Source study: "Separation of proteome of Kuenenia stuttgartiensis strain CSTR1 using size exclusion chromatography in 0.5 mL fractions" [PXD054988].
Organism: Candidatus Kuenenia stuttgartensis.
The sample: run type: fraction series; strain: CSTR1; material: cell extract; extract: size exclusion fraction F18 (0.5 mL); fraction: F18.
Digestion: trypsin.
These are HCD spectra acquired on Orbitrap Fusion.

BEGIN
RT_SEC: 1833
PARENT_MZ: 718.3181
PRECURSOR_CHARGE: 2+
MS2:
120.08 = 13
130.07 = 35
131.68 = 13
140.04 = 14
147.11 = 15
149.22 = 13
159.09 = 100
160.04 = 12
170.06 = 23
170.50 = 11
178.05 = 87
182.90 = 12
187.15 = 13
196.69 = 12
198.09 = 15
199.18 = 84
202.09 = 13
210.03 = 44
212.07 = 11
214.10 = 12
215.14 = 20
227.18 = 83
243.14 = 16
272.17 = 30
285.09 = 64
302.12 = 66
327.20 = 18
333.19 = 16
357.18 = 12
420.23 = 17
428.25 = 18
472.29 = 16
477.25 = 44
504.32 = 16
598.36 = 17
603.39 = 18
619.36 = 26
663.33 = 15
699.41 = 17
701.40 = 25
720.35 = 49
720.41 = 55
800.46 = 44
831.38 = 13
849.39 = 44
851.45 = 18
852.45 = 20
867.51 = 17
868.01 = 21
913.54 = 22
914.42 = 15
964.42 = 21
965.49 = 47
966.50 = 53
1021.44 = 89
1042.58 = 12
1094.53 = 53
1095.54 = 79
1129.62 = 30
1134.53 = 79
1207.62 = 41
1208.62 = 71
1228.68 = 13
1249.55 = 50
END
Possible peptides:
- WDLGDEGWGSWK: very high
Modified residues: none; Elemental formula: C67H86N16O20; Calculated mass: 1434.6204 Da; Backbone bonds with an ion: 11 of 11; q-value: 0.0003; Precursor neutral mass: 1434.622 Da; Specificity: one end was not made by the enzyme
Peak annotations: [(147.11, "y1"), (159.09, "W immonium"), (302.12, "b2"), (333.19, "y2"), (420.23, "y3"), (477.25, "y4"), (663.33, "y5"), (720.35, "y6"), (831.38, "y7-H2O"), (849.39, "y7"), (964.42, "y8"), (1021.44, "y9"), (1134.53, "y10"), (1249.55, "y11")]